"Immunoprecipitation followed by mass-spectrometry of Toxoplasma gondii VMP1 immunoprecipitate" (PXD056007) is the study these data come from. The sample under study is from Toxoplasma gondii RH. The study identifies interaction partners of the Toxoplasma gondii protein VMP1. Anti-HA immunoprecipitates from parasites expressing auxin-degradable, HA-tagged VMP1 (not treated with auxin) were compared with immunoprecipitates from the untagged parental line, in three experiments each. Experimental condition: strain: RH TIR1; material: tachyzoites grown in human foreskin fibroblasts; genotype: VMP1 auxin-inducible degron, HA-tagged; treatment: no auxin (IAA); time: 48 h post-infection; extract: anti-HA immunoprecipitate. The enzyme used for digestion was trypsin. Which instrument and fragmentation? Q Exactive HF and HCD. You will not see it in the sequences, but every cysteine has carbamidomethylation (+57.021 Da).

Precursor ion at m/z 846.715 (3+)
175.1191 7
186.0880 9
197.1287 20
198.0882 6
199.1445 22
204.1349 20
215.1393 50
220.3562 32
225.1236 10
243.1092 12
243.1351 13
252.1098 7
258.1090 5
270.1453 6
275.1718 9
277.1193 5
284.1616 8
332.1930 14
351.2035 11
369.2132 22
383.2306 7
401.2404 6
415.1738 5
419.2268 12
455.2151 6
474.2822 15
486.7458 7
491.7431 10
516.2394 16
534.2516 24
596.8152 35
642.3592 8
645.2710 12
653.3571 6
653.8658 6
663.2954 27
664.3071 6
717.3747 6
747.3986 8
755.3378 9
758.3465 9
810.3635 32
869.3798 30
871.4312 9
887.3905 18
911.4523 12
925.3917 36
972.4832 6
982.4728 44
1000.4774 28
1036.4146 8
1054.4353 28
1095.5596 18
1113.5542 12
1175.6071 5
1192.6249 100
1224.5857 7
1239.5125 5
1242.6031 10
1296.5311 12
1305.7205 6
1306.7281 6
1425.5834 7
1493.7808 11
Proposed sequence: EIETYHNLLEGGQEDFES(fo)SGAGK (85%)
Monoisotopic mass: 2537.1194 Da | Matched intensity: 57% | Bonds covered: 15 of 22 | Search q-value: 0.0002 | Protein match: Keratin, type I cytoskeletal 9 (KRT9, P35527) | Observed mass: 2537.123 Da | Residues whose order the peaks leave open: E1-I2, E3-N7, G12-Q13, G22-K23
Ion assignments: {"internal GQ": 186.0880, "y2": 204.1349, "a2": 215.1393, "b2-H2O": 225.1236, "internal GGQ": 243.1092, "b2": 243.1351, "internal HN": 252.1098, "internal QE": 258.1090, "y3": 275.1718, "internal FE": 277.1193, "y4": 332.1930, "internal YHN": 415.1738, "y5": 419.2268, "b4-H2O": 455.2151, "y6-H2O": 516.2394, "y6": 534.2516, "y7": 663.2954, "b6-H2O": 755.3378, "y8": 810.3635, "b7-H2O": 869.3798, "b7": 887.3905, "y9": 925.3917, "a8": 972.4832, "b8-H2O": 982.4728, "b8": 1000.4774, "y10-H2O": 1036.4146, "y10": 1054.4353, "b9-H2O": 1095.5596, "b9": 1113.5542, "b10-H2O": 1224.5857, "y12": 1239.5125, "b10": 1242.6031, "y13": 1296.5311, "y14": 1425.5834}